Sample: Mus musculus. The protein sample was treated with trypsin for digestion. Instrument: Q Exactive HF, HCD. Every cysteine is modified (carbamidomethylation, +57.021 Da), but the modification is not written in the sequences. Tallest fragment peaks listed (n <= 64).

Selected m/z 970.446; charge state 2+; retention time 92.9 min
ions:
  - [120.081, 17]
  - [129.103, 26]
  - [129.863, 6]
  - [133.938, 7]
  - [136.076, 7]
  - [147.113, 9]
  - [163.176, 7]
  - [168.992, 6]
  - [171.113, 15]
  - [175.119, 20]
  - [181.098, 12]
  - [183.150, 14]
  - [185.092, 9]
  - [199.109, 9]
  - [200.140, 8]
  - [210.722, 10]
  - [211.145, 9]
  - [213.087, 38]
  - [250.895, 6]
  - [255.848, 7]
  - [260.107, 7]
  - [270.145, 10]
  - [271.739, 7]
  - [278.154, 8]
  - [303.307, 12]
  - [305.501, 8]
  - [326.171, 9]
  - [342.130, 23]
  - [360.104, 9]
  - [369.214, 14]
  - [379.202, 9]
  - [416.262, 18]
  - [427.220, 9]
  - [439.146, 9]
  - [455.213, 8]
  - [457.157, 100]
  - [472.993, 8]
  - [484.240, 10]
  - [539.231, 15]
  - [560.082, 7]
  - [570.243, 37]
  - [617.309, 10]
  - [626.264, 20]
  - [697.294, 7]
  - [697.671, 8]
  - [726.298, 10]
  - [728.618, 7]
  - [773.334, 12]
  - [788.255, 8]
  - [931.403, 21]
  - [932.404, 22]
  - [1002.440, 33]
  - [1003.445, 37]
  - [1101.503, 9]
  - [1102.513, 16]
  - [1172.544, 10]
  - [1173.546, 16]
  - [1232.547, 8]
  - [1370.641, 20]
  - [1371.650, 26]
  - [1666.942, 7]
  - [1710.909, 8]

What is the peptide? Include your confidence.
* LPDEDPTAVAGTFSCTMK (very strong, 99%)

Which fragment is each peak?
457.16	internal-PDED
1003.45	y9 M+1
570.24	b5
1002.44	y9
1371.65	y13 M+1
129.10	y1-H2O
342.13	internal-PDE
932.40	y8 M+1
931.40	y8
626.26	y5
1370.64	y13
120.08	imm. F
539.23	y4
369.21	internal-PTAV
183.15	a2
773.33	y6
1172.54	y11
270.15	internal-PTA
147.11	y1
379.20	y3
360.10	internal-DED
326.17	b3
211.15	b2
427.22	a4
1101.50	y10
455.21	b4
278.15	y2

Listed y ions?
y1, y2, y3, y4, y5, y6, y8, y9, y10, y11 and y13.

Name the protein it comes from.
Coatomer subunit gamma-2 (Copg2, Q9QXK3), residues 709 to 726.

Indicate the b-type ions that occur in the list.
b2, b3, b4 and b5.

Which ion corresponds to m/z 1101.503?
Peak m/z 1101.503 -> y10: the last 10 residues (VAGTFSCTMK), charge 1+.